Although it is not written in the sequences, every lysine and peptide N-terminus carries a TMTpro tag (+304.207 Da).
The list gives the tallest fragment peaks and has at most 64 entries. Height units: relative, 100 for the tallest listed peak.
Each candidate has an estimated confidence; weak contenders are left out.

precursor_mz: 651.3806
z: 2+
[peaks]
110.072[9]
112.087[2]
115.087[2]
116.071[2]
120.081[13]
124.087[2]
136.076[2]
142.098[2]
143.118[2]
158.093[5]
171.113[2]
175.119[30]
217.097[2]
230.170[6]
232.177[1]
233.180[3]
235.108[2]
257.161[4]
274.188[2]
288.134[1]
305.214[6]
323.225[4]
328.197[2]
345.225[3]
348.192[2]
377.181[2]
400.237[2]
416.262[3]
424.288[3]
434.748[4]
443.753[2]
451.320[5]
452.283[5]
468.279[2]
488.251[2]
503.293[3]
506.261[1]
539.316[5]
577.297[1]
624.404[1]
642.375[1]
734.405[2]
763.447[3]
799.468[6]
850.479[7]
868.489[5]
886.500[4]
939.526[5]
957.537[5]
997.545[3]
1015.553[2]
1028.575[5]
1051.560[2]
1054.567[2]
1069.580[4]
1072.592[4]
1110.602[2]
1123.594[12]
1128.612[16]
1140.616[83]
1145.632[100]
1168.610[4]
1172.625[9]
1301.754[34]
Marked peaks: 175.12 is y1 +R, 274.19 is y2 +V, 345.23 is y3 +A, 416.26 is y4 +A, 503.29 is y5 +S, 763.45 is y7 +LF, 850.48 is y8 +S, 452.28 is b1 +F, 539.32 is b2 +S, 799.47 is b4 +LF, 886.50 is b5 +S, 957.54 is b6 +A, 1028.58 is b7 +A, 158.09 is y1-NH3, 257.16 is y2-NH3, 328.20 is y3-NH3, 868.49 is b5-H2O, 939.53 is b6-H2O, 424.29 is a1, 624.40 is a3, 642.38 is p-H2O++, 1301.75 is p, 348.19 is SLF internal, 377.18 is FSAA internal, 112.09 is imm R-NH3, 120.08 is imm F, 305.21 is tag ion
Best candidate: FSLFSAAVR
Reliability: 99%
Modifications: only the fixed ones
Molecular formula: C55[13C]7H97N13[15N]2O15
Calculated mass: 1300.7464 Da
Precursor error: +0.2 ppm

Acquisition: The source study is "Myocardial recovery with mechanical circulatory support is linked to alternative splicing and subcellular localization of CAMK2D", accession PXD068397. This sample is of Homo sapiens origin. Protein cleavage by trypsin. Spectra from Q Exactive HF-X. The peak lists were processed by MaxQuant, which moves fragments of known charge to their 1+ m/z.